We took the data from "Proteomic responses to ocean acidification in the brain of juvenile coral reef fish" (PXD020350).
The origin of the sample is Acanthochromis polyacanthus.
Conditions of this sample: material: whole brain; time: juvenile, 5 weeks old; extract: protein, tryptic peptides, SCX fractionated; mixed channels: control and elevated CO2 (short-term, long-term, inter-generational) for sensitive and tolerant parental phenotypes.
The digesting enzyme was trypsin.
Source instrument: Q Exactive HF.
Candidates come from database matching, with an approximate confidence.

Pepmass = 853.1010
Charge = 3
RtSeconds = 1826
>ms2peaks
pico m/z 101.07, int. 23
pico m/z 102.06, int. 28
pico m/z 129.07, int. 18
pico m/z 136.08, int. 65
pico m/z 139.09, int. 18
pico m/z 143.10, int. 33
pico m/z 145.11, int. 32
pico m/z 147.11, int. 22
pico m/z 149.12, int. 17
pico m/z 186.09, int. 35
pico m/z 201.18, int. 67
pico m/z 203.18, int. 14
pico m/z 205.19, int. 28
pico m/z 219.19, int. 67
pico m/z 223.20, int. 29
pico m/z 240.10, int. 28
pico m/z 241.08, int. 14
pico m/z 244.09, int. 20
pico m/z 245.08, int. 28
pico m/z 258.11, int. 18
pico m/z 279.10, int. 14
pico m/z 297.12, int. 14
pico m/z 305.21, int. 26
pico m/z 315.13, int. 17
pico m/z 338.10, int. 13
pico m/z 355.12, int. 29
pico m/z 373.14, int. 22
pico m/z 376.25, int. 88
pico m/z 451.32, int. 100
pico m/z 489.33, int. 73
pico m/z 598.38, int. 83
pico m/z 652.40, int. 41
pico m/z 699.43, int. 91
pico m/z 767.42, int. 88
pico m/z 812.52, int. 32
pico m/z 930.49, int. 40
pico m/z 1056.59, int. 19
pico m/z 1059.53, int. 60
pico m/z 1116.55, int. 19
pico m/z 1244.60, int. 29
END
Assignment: [+304.2054]-ALYDYEGQEQDELTFK[+304.2054]
Chance of being right: 0.99
PTMs: an iTRAQ 8-plex tag on the N-terminus and an iTRAQ 8-plex tag on K16
Monoisotopic mass: 2556.2845 Da
Mass error: -1.3 ppm
Bonds covered: 13 of 15
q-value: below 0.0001
From protein: Protein kinase C and casein kinase substrate in neurons 1a (A0A3Q1F9L7)
Organism: Acanthochromis polyacanthus
Ion assignments: y1 at 451.32; y2 at 598.38; y3 at 699.43; y4 at 812.52; y6 at 1056.59; b1 at 376.25; b2 at 489.33; b3 at 652.40; b4 at 767.42; b5 at 930.49; b6 at 1059.53; b7 at 1116.55; b8 at 1244.60; int(GQ) at 186.09; int(QE-H2O) at 240.10; int(QD) at 244.09; int(DE) at 245.08; int(QE) at 258.11; int(YD) at 279.10; int(EGQ-H2O) at 297.12; int(EGQ) at 315.13; int(EQD-H2O) at 355.12; int(EQD) at 373.14; imm Q at 101.07; imm E at 102.06; imm Y at 136.08; cleaved tag at 305.21